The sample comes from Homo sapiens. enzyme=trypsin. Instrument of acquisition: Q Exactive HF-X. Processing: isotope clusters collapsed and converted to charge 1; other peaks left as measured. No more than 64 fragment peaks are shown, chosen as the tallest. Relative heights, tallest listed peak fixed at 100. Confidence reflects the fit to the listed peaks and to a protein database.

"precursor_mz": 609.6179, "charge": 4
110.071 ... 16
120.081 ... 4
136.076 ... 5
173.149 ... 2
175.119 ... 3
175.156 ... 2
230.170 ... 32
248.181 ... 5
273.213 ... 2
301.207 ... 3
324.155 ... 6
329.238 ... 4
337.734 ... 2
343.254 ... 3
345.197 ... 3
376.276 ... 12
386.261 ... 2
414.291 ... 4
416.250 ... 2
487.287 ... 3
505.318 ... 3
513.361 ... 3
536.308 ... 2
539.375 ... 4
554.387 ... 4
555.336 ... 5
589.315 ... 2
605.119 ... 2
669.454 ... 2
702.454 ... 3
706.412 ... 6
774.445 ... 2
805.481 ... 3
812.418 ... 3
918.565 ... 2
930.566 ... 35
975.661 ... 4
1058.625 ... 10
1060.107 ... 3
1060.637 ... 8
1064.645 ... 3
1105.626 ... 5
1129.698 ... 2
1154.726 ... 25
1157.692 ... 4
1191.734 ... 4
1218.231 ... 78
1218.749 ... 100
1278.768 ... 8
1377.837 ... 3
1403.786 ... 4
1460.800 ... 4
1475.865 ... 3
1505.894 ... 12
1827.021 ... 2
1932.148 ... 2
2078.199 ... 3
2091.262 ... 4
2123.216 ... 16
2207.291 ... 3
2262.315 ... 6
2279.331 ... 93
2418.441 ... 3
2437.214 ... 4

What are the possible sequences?
(tmt)-DK(tmt)LDQVSSEIK(tmt)EK(tmt)
Assignment confidence: 0.99

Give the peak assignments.
y1 (376.276) | y2 (505.318) | y4 (975.661) | y6 (1191.734) | y7 (1278.768) | y8 (1377.837) | y9 (1505.894) | y12 (2091.262) | b1 (345.197) | b2 (702.454) | b4 (930.566) | b5 (1058.625) | b6 (1157.692) | b9 (1460.800) | a6 (1129.698) | p-H2O++++ (605.119) | p++ (1218.231) | whole tag (230.170)

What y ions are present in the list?
y1, y2, y4, y6, y7, y8, y9 and y12.